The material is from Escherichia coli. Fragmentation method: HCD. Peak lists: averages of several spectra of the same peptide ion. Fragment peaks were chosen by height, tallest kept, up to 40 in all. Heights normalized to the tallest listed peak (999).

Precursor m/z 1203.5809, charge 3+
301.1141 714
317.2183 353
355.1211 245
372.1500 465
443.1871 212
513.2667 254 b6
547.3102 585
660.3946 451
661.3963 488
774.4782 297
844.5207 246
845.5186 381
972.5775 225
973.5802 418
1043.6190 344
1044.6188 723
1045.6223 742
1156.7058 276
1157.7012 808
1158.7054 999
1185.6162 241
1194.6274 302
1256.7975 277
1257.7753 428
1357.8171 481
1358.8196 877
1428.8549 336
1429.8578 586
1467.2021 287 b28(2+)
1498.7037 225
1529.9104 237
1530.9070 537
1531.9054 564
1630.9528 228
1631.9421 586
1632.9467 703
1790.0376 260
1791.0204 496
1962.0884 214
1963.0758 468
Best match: AAGAELVGMEDLADQIKKGEM[Oxidation]N[Deamidated]FDVVIASPDAMR
Posterior probability: 25%
Could also be: AAGAELVGM[Oxidation]EDLADQIKKGEMN[Deamidated]FDVVIASPDAMR (prob. 20%); AAGAELVGMEDLADQIKKGEMN[Deamidated]FDVVIASPDAM[Oxidation]R (prob. 15%)
Positional isomers that this scan does not fully resolve.